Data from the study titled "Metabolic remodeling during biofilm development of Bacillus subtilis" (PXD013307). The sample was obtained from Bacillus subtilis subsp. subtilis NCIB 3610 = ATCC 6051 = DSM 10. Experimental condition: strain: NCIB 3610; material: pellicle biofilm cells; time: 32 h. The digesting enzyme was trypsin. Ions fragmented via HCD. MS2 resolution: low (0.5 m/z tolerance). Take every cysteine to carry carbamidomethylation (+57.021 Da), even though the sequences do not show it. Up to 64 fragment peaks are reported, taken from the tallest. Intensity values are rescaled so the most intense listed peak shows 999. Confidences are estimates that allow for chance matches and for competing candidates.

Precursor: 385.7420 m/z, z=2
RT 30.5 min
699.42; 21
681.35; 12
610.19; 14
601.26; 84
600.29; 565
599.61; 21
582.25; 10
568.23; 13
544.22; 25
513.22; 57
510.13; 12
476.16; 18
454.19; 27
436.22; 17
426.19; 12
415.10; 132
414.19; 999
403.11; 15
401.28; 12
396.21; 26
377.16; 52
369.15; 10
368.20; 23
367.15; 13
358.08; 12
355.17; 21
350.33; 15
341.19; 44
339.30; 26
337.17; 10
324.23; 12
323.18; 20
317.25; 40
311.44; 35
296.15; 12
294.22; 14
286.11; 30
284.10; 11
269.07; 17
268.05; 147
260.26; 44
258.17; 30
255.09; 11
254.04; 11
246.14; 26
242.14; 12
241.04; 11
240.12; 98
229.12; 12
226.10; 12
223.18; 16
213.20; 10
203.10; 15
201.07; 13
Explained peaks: 240.12 -> b3-H2O, 258.17 -> b3, 260.26 -> y2, 317.25 -> y3, 339.30 -> b4-H2O, 396.21 -> y4-H2O, 414.19 -> y4, 415.10 -> y4 isotope, 454.19 -> b5, 513.22 -> y5, 600.29 -> y6, 601.26 -> y6 isotope, 699.42 -> y7
Best candidate: AVSVPGIK
Reliability: 0.99
Molecular formula: C35H63N9O10
Calculated mass: 769.4698 Da
Explained intensity: 72%
Bond coverage: 6 of 7
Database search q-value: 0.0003
Source protein: Uncharacterized protein YwrF (ywrF, O05220)
Location: 120-127
Order not shown by the fragments: I7-K8